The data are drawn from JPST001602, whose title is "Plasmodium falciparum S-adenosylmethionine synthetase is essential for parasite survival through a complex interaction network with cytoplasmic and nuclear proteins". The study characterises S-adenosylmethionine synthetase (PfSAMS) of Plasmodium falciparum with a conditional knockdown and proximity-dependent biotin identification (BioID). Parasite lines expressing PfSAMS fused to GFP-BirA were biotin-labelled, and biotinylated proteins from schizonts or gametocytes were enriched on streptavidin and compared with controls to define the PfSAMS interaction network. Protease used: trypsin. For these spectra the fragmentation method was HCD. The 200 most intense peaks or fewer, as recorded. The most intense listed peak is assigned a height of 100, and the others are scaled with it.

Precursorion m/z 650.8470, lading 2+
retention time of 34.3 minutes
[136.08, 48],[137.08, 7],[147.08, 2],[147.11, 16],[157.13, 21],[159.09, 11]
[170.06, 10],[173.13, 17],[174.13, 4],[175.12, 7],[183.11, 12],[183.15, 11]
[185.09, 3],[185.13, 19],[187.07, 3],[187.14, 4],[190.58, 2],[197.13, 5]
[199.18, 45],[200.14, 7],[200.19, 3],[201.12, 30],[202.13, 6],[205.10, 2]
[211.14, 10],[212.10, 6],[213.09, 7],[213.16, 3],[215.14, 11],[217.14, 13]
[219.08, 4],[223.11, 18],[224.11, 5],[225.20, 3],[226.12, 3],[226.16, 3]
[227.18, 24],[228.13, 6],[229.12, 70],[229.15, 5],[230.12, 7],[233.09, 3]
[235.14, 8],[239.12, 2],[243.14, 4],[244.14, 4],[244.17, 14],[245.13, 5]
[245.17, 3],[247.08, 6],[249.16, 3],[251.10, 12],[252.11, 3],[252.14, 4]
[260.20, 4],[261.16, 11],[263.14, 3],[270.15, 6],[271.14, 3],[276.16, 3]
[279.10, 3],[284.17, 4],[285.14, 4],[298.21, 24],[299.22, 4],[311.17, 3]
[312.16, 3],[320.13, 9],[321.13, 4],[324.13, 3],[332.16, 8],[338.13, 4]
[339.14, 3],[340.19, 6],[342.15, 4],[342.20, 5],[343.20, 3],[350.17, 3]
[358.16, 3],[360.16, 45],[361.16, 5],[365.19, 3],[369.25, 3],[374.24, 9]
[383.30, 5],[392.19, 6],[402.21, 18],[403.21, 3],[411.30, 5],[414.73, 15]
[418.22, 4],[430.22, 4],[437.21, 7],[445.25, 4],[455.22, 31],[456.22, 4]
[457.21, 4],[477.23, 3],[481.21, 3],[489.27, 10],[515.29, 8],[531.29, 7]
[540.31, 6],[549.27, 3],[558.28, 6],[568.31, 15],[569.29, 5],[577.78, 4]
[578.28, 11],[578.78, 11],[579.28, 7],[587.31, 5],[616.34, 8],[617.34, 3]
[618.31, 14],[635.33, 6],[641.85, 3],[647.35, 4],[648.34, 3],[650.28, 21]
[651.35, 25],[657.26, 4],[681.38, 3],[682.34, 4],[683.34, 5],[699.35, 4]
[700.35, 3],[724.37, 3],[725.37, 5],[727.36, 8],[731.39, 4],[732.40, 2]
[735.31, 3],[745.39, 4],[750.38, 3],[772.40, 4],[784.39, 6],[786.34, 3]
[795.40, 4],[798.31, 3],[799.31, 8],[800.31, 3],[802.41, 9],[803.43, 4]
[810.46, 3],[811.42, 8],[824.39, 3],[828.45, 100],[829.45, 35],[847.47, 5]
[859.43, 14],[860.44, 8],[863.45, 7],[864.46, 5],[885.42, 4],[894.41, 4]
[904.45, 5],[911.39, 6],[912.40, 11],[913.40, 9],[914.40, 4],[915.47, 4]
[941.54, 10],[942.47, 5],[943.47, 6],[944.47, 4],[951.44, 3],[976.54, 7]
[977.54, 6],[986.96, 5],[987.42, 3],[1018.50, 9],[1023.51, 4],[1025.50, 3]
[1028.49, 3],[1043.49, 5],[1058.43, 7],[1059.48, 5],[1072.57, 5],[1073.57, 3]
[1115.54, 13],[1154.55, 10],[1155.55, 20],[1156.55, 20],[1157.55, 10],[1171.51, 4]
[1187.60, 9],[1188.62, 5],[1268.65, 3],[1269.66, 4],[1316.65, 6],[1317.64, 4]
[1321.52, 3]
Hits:
* IDMLPIEDINK | 0.99
Modified residues: none; Precursor error: +3.8 ppm; Share of listed intensity explained: 30%; Bonds covered: 10 of 10; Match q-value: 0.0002; Neutral mass: 1299.679 Da; Order taken from the database: none
Peak labels: 147.11 = y1+ | 201.12 = a2+ | 202.13 = a2+ 13C | 229.12 = b2+ | 230.12 = b2+ 13C | 261.16 = y2+ | 332.16 = a3+ | 340.19 = internal-PIE | 342.15 = b3-H2O+ | 358.16 = internal-IED | 360.16 = b3+ | 361.16 = b3+ 13C | 374.24 = y3+ | 414.73 = y7++ | 455.22 = internal-PIED | 456.22 = internal-PIED 13C | 457.21 = internal-DMLP | 489.27 = y4+ | 618.31 = y5+ | 641.85 = parent-H2O++ | 682.34 = internal-PIEDIN | 731.39 = y6+ | 732.40 = y6+ 13C | 811.42 = y7-NH3+ | 828.45 = y7+ | 829.45 = y7+ 13C | 941.54 = y8+ | 1072.57 = y9+ | 1073.57 = y9+ 13C | 1187.60 = y10+
Looks chimeric with: LTEKDYILIPNVC(cam)IEK, charge 3, m/z 650.02; its peaks: 215.14 = b2+ | 276.16 = y2+ | 549.27 = y4+ | 648.34 = y5+ | 859.43 = y7+ | 863.45 = b7+ | 976.54 = b8+